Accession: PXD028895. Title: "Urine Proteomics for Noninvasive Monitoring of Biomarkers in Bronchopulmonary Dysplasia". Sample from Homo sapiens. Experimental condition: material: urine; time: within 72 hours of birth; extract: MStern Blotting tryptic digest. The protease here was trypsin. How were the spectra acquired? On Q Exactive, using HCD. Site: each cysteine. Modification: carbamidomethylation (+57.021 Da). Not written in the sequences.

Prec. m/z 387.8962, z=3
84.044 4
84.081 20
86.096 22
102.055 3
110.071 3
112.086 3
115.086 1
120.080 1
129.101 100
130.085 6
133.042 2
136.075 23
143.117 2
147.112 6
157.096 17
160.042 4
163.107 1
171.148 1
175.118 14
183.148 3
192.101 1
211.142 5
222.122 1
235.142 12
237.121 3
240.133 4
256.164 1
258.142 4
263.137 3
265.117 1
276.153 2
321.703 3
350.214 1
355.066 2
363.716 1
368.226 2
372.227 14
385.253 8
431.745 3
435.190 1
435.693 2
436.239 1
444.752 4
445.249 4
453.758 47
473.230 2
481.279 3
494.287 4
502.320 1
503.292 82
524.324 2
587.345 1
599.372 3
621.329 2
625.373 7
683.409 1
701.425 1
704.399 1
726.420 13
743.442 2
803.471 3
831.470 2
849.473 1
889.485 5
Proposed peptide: GVVYTTRPLR - 0.99
Calculated monoisotopic mass: 1160.6666 Da; Backbone bonds with an ion: 6 of 9; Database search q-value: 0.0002; Order not fixed by the main ion series: G1-V2, T6-R7, P8-L9
Fragment assignments:
84.044 4 unknown
84.081 20 unknown
86.096 22 imm. L/I
102.055 3 unknown
110.071 3 unknown
112.086 3 imm. R-NH3
115.086 1 unknown
120.080 1 unknown
129.101 100 a2
130.085 6 unknown
133.042 2 unknown
136.075 23 imm. Y
143.117 2 unknown
147.112 6 unknown
157.096 17 b2
160.042 4 unknown
163.107 1 unknown
171.148 1 unknown
175.118 14 y1
183.148 3 internal PL-CO
192.101 1 unknown
211.142 5 internal PL
222.122 1 unknown
235.142 12 internal VY-CO
237.121 3 internal YT-CO
240.133 4 unknown
256.164 1 b3
258.142 4 unknown
263.137 3 internal VY
265.117 1 internal YT
276.153 2 unknown
321.703 3 y5(2+)
350.214 1 unknown
355.066 2 unknown
363.716 1 y6-NH3(2+)
368.226 2 y3-NH3
372.227 14 y6(2+)
385.253 8 y3
431.745 3 unknown
435.190 1 unknown
435.693 2 unknown
436.239 1 unknown
444.752 4 y7-H2O(2+)
445.249 4 y7-NH3(2+)
453.758 47 y7(2+)
473.230 2 unknown
481.279 3 unknown
494.287 4 unknown
502.320 1 unknown
503.292 82 y8(2+)
524.324 2 y4-NH3
587.345 1 unknown
599.372 3 unknown
621.329 2 unknown
625.373 7 y5-NH3
683.409 1 unknown
701.425 1 unknown
704.399 1 unknown
726.420 13 y6-NH3
743.442 2 y6
803.471 3 unknown
831.470 2 unknown
849.473 1 unknown
889.485 5 y7-NH3